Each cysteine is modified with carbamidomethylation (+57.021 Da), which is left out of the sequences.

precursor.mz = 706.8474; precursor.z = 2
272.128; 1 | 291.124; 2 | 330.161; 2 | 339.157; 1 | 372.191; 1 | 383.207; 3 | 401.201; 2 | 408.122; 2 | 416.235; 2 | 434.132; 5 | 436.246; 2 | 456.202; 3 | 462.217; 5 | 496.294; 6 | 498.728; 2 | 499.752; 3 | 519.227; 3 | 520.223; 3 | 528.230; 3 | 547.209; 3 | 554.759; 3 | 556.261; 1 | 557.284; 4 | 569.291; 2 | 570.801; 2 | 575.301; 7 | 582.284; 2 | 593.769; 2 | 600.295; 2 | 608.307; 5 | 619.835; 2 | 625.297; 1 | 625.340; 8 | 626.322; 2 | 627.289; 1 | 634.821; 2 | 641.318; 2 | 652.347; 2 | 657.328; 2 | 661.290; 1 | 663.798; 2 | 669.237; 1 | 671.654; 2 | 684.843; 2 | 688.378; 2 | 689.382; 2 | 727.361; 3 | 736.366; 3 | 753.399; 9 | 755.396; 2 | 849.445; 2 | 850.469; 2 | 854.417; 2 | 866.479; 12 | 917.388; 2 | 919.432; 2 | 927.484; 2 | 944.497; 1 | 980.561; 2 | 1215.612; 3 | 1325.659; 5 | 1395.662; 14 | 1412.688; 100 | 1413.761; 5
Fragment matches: 383.207 [y(3) +AHR]; 496.294 [y(4) +L]; 625.340 [y(5) +E]; 753.399 [y(6) +Q]; 866.479 [y(7) +L]; 634.821 [y(10)^2 +ECI]; 1325.659 [y(11) +G]; 434.132 [b(4)]; 547.209 [b(5) +I]; 917.388 [b(8) +LQE]; 608.307 [y(5)-17]; 736.366 [y(6)-17]; 849.445 [y(7)-17]; 1412.688 [precursor]
Sequence: SGECILQELAHR
Probability correct: 99%
Mods: only the fixed ones; Chemical formula: C58H97N19O20S; Calculated mass: 1411.6878 Da; Precursor mass error: -5.3 ppm; Neutral mass: 1411.680 Da; Residues the ladder does not order: E3-C4, A10-R12

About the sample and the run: The protein sample was treated with trypsin for digestion.